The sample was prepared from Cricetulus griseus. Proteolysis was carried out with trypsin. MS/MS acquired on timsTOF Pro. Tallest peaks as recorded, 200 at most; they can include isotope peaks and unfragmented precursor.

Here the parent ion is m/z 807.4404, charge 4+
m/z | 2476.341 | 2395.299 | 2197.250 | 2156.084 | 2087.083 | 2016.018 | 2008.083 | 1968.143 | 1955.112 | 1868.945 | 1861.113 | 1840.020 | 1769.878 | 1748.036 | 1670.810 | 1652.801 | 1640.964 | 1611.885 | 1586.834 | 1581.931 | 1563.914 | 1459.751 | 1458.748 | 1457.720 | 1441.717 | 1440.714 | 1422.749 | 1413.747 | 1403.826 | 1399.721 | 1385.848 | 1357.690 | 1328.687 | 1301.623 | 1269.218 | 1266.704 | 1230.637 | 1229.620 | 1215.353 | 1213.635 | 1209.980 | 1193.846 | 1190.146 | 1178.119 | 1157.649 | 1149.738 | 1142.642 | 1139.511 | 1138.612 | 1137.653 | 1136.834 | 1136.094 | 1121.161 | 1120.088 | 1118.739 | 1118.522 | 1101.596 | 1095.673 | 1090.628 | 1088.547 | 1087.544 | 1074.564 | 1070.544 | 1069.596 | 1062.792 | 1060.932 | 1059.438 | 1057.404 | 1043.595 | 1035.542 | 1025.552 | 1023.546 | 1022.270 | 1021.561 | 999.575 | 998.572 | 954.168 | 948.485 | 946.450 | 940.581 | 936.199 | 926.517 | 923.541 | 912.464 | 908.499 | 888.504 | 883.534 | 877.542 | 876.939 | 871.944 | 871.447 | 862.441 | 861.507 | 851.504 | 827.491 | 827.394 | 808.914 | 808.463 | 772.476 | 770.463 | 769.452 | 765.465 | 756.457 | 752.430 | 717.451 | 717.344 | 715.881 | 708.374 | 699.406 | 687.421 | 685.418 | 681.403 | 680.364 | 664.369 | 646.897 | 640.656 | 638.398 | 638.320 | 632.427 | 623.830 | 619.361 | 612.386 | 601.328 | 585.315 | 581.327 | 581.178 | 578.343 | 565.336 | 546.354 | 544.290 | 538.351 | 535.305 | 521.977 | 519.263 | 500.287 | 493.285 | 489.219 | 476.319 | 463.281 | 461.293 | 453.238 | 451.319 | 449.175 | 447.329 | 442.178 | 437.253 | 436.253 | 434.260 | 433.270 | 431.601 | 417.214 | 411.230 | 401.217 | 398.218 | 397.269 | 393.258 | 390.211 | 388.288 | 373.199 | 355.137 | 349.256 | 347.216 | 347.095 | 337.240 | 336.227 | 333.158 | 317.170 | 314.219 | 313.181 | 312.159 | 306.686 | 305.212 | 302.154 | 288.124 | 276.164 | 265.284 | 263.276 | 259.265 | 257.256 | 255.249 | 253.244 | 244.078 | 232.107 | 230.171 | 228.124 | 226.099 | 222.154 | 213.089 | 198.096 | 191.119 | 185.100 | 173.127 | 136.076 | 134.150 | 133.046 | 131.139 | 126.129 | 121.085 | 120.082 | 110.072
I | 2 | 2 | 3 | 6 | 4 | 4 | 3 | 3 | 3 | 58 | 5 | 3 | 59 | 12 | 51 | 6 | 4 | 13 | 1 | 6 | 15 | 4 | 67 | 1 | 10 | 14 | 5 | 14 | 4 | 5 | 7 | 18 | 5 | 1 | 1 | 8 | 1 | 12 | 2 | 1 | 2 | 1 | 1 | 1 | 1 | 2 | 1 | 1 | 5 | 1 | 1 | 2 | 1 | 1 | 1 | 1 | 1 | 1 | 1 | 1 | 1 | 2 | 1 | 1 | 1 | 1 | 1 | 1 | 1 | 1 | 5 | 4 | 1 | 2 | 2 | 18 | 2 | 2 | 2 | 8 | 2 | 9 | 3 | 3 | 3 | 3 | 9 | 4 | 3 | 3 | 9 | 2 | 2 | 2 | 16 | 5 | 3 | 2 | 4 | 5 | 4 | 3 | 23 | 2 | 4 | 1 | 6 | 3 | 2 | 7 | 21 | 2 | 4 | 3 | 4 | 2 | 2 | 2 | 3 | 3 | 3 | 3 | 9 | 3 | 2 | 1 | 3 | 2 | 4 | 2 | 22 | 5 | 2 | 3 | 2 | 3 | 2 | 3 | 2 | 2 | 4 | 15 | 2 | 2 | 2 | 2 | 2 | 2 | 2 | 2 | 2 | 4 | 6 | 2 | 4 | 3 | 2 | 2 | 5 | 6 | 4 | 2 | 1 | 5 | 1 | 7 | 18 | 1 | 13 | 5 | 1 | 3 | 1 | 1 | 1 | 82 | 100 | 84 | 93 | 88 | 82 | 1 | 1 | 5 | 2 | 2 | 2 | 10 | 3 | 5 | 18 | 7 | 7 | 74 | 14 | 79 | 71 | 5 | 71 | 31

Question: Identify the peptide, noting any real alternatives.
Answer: (tmtpro)-GIHSAIDAC(cam)QTPDVVFASILAAFSK(tmtpro)
Confidence: 0.99
Lower-ranked matches: n/a

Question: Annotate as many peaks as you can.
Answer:
mz,ion
110.072,imm. H
120.082,imm. F
121.085,imm. F iso1
126.129,reporter ion
131.139,reporter ion
134.150,reporter ion
305.212,intact tag
433.270,b6-18^2+
447.329,a2
451.319,y1
535.305,b8^2+
538.351,y2
612.386,b3
681.403,b4-18
685.418,y3
699.406,b4
752.430,b5-18
756.457,y4
770.463,b5
827.394,b13-17^2+
827.491,y5
876.939,b14-17^2+
883.534,b6
923.541,y6-17
926.517,y15-18^2+
940.581,y6
998.572,b7
999.575,b7 iso1
1069.596,b8
1087.544,b18^2+
1229.620,b9
1357.690,b10
1440.714,b11-18
1441.717,b11-18 iso1
1458.748,b11
1459.751,b11 iso1
1652.801,b13-18
1670.810,b13
1769.878,b14
1868.945,b15
2016.018,b16
2087.083,b17
2156.084,b18-18

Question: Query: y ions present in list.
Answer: y1, y2, y3, y4, y5 and y6.

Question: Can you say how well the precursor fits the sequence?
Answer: -0.9 ppm, based on a calculated m/z of 807.4411.

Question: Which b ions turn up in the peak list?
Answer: b3, b4, b5, b6, b7, b8, b9, b10, b11, b13, b14, b15, b16, b17 and b18.